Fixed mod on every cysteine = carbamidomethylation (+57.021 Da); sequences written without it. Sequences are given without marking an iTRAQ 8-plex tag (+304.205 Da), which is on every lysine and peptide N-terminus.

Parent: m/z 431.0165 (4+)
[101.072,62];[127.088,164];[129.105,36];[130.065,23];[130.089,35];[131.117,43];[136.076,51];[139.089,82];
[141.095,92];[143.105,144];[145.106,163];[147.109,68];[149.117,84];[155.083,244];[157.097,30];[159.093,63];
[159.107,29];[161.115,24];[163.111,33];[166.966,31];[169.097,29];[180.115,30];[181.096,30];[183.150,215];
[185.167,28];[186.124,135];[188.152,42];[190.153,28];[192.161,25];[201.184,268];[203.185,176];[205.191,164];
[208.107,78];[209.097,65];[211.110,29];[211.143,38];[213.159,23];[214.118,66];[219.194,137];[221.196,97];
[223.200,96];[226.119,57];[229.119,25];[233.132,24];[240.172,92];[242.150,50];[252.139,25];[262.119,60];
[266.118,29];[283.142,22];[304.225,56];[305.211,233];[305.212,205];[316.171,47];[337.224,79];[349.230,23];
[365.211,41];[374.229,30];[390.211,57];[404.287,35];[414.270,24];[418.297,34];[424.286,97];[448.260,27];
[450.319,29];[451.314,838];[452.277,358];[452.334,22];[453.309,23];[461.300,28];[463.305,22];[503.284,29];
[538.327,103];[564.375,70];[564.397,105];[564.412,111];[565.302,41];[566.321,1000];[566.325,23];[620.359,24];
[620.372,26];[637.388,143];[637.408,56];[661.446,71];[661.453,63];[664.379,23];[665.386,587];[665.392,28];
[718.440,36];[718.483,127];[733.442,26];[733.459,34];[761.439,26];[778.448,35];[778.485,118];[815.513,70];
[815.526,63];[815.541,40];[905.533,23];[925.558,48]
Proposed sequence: FNVIQPGPIK
Assignment confidence: near certain
Other contenders: none found
Modifications: only the fixed ones | Calculated mass: 1720.0497 Da | Cleavages seen: 9 of 9 | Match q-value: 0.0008 | Taxon: Felis catus | Precursor neutral mass: 1720.037 Da | Residues whose order the peaks leave open: none
Peak annotations: 101.072 imm. Q; 283.142 QPG internal; 305.212 tag ion; 424.286 a1; 451.314 y1; 452.277 b1; 538.327 a2; 564.397 y2; 566.325 b2; 637.388 a3; 661.453 y3; 665.392 b3; 718.483 y4; 761.439 b4-NH3; 778.485 b4; 815.526 y5

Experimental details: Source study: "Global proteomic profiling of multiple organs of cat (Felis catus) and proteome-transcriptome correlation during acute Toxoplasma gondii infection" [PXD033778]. In terms of species, the sample is from Felis catus. Recorded for this sample: time: 7 days post-infection. Proteins were digested with trypsin. The mass spectrometer used for acquisition was TripleTOF 5600.